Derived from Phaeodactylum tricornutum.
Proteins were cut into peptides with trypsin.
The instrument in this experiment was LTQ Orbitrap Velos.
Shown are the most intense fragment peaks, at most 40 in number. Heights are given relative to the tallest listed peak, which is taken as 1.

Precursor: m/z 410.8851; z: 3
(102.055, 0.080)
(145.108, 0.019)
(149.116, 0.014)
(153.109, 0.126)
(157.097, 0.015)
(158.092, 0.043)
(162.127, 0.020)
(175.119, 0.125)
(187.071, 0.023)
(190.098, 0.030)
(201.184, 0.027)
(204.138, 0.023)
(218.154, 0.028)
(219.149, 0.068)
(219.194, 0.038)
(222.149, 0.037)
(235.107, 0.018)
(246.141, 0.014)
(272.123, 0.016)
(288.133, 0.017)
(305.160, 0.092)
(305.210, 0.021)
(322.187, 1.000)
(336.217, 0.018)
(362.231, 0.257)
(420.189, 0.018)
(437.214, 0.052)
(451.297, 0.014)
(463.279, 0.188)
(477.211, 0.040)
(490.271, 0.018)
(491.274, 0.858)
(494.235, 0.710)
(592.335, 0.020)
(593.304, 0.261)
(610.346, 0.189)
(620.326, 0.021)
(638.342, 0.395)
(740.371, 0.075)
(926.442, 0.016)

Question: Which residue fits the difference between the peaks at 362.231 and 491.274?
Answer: The interval measures 129.043 and matches glutamate (E), residue mass 129.043.

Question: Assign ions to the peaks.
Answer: 175.119 (y1 +R); 322.187 (y2 +F); 437.214 (y3 +D); 494.235 (y4 +G); 593.304 (y5 +V); 740.371 (y6 +F); 362.231 (b1 +[iTRAQ8plex]-G); 491.274 (b2 +E); 638.342 (b3 +F); 158.092 (y1-NH3); 305.160 (y2-NH3); 420.189 (y3-NH3); 477.211 (y4-NH3); 463.279 (a2); 610.346 (a3); 157.097 (VG internal); 272.123 (VGD internal); 102.055 (E immonium); 305.210 (whole tag)

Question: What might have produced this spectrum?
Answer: [iTRAQ8plex]-GEFVGDFR
Confidence: 99%
Also possible: n/a

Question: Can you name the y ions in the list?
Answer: y1, y2, y3, y4, y5 and y6.